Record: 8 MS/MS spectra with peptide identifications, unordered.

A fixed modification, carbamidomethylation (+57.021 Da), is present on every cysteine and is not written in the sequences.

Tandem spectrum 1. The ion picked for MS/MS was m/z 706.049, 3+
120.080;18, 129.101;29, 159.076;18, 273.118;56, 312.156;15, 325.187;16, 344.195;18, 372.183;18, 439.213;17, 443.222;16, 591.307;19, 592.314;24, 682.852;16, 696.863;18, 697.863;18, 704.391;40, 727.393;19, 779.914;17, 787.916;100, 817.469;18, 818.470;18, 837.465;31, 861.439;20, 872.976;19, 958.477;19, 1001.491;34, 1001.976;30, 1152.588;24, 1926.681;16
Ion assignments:
- 682.85: y12++
- 787.92: y14++ +PL
- 837.47: y15++ +V
- 872.98: y16++ +A
- 159.08: b2 +TG
- 273.12: b3 +N
- 372.18: b4 +V
- 443.22: b5 +A
- 129.10: y1-H2O
- 325.19: internal PLN
- 120.08: immonium F
Assignment: TGNVAVPLNVGKIEEFDVSK
Certainty: 0.90
Monoisotopic mass: 2115.1212 Da
Intensity explained: 47%
Bond coverage: 6 of 19
Protein's organism: Caenorhabditis elegans
Neutral mass: 2115.125 Da

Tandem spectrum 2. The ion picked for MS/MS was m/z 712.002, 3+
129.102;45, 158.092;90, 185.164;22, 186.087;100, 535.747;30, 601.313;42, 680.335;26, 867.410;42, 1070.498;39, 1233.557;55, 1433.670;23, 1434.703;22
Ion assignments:
- 601.31: y5
- 1070.50: y9
- 535.75: y9++
- 1233.56: y10 +Y
- 1433.67: y12 +TV
- 867.41: y16++
- 186.09: b2 +NA
- 129.10: y1-H2O
- 158.09: a2
Assignment: NASQGAATTVYCATHPEVEK
Certainty: 0.90
Monoisotopic mass: 2132.9797 Da
Intensity explained: 87%
Bond coverage: 6 of 19
Protein's organism: Caenorhabditis elegans
Neutral mass: 2132.984 Da

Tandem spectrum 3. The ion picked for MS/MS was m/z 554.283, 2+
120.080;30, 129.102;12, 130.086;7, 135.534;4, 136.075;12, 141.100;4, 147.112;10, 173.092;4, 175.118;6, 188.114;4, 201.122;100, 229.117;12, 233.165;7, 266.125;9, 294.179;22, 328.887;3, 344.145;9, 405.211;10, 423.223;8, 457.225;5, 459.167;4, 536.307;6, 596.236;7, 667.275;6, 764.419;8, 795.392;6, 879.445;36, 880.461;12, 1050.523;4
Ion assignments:
- 147.11: y1 +K
- 294.18: y2 +F
- 423.22: y3 +E
- 536.31: y4 +I
- 764.42: y6 +DL
- 879.45: y7 +D
- 229.12: b2 +DI
- 344.15: b3 +D
- 459.17: b4 +D
- 129.10: y1-H2O
- 130.09: y1-NH3
- 405.21: y3-H2O
- 201.12: a2
- 457.23: internal IDDL
- 120.08: immonium F
Assignment: DIDDLIEFK
Certainty: 0.99
Monoisotopic mass: 1106.5496 Da
Intensity explained: 76%
Bond coverage: 7 of 8
Protein's organism: Caenorhabditis elegans
Neutral mass: 1106.551 Da

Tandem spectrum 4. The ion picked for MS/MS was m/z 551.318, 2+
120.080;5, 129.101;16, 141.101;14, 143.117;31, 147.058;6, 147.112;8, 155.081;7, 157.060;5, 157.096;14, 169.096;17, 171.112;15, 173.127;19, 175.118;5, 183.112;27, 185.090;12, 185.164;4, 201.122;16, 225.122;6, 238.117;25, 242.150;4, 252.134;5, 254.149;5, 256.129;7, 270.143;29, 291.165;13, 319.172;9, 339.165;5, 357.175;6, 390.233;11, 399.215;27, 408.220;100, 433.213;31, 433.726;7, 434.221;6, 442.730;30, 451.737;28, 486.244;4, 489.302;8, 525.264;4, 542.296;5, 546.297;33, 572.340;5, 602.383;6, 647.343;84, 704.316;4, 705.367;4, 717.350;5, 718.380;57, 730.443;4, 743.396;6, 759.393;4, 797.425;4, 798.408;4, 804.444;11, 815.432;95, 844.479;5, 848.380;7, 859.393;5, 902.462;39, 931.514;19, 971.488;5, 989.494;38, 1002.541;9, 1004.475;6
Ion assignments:
- 147.11: y1 +K
- 291.17: y3 +SG
- 390.23: y4 +V
- 489.30: y5 +V
- 602.38: y6 +L
- 730.44: y7 +Q
- 844.48: y8 +N
- 931.51: y9 +S
- 1002.54: y10 +A
- 171.11: b2 +VA
- 129.10: y1-H2O
- 143.12: a2
Assignment: VASNQLVVSGK
Certainty: 0.90
Monoisotopic mass: 1100.6190 Da
Intensity explained: 14%
Bond coverage: 9 of 10
Protein's organism: Caenorhabditis elegans
Neutral mass: 1100.621 Da

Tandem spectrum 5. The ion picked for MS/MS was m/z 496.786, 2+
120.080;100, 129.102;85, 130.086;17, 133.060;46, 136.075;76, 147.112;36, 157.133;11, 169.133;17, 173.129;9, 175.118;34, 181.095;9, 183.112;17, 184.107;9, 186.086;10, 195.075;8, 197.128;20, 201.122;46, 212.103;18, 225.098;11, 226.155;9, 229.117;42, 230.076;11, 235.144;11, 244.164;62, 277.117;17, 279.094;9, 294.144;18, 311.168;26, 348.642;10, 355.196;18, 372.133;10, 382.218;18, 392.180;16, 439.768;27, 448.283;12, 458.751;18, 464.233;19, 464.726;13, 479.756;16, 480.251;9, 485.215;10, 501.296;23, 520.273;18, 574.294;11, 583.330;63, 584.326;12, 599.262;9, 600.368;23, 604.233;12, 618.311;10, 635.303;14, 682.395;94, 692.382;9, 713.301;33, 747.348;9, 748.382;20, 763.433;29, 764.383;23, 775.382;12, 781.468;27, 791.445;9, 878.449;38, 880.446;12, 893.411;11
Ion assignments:
- 175.12: y1 +R
- 583.33: y5
- 682.40: y6 +V
- 781.47: y7 +V
- 439.77: y8++ +P
- 212.10: b2 +NP
- 311.17: b3 +V
- 195.08: b2-NH3
- 294.14: b3-NH3
- 184.11: a2
Assignment: NPVVGHLTR
Certainty: 0.99
Monoisotopic mass: 991.5563 Da
Intensity explained: 22%
Bond coverage: 5 of 8
Protein's organism: Caenorhabditis elegans
Neutral mass: 991.557 Da

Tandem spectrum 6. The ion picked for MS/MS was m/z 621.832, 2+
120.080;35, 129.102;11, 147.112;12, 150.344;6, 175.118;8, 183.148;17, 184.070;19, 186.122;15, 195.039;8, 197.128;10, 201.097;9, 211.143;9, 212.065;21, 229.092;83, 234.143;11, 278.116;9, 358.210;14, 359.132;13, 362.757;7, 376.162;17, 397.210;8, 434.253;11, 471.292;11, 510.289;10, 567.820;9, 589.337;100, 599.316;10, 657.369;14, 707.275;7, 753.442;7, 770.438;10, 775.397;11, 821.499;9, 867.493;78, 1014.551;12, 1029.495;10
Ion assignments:
- 147.11: y1 +K
- 234.14: y2 +S
- 397.21: y3 +Y
- 510.29: y4 +L
- 657.37: y5 +F
- 770.44: y6 +I
- 867.49: y7 +P
- 434.25: y7++
- 1014.55: y8 +F
- 229.09: b2 +NN
- 376.16: b3 +F
- 129.10: y1-H2O
- 212.07: b2-NH3
- 359.13: b3-NH3
- 201.10: a2
- 183.15: internal PI-CO
- 211.14: internal PI
- 358.21: internal FPI
- 471.29: internal PIFL
- 120.08: immonium F
Assignment: NNFPIFLYSK
Certainty: 0.99
Monoisotopic mass: 1241.6445 Da
Intensity explained: 62%
Bond coverage: 8 of 9
Protein's organism: Caenorhabditis elegans
Neutral mass: 1241.649 Da

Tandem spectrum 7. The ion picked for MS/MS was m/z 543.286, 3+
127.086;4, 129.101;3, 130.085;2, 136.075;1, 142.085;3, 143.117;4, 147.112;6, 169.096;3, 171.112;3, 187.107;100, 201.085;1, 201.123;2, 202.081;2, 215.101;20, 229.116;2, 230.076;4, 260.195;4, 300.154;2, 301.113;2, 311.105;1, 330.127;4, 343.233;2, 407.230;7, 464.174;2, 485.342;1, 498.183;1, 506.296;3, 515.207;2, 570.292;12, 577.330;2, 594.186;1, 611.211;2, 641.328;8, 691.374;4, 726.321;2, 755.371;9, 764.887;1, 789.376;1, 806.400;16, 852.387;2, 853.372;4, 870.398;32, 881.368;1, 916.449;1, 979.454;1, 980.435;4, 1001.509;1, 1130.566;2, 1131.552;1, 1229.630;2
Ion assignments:
- 147.11: y1 +K
- 485.34: y4 +PIK
- 1001.51: y8
- 1229.63: y10 +VE
- 764.89: y13++ +AEV
- 171.11: b2 +VA
- 300.15: b3 +E
- 129.10: y1-H2O
- 130.09: y1-NH3
- 143.12: a2
Assignment: VAEVVEEEEEPIKK
Certainty: 0.90
Monoisotopic mass: 1626.8352 Da
Intensity explained: 8%
Bond coverage: 7 of 13
Protein's organism: Caenorhabditis elegans
Neutral mass: 1626.836 Da

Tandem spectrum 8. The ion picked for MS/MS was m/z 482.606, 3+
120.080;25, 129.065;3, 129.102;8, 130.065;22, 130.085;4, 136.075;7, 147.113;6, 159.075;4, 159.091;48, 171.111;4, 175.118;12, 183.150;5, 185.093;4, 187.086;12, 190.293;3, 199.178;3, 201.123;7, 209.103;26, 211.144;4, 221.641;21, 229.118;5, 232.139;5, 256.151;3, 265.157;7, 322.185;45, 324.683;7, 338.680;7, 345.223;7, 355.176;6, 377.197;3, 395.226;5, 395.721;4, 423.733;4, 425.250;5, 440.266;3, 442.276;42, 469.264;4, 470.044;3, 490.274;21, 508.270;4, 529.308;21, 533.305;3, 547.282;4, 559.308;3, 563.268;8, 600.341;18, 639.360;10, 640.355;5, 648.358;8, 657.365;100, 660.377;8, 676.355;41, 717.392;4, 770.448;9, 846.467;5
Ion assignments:
- 175.12: y1 +R
- 232.14: y2 +G
- 345.22: y3 +L
- 442.28: y4 +P
- 221.64: y4++
- 529.31: y5 +S
- 265.16: y5++
- 600.34: y6 +A
- 657.37: y7 +G
- 770.45: y8 +L
- 209.10: b2 +AH
- 322.19: b3 +I
- 490.27: b5 +PA
- 676.36: b6 +W
- 338.68: b6++
- 395.23: b7++ +L
- 423.73: b8++ +G
- 425.25: y4-NH3
- 256.15: y5-H2O++
- 639.36: y7-H2O
- 648.36: a6
- 129.07: internal GA
- 159.08: internal AS
- 171.11: internal LG
- 183.15: internal IP-CO
- 185.09: internal SP
- 211.14: internal IP
- 355.18: internal PAW
- 159.09: immonium W
Assignment: AHIPAWLGASPLGR
Certainty: 0.99
Monoisotopic mass: 1444.7939 Da
Intensity explained: 74%
Bond coverage: 11 of 13
Protein's organism: Caenorhabditis elegans
Neutral mass: 1444.796 Da

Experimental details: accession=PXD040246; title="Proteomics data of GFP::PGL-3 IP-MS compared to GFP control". The specimen is from Caenorhabditis elegans. Sample conditions: material: embryos; treatment: heat stress (26 °C); extract: GFP-Trap immunoprecipitation. Protein digestion was performed with trypsin. Instrument: Orbitrap Exploris 480 (fragmentation by HCD).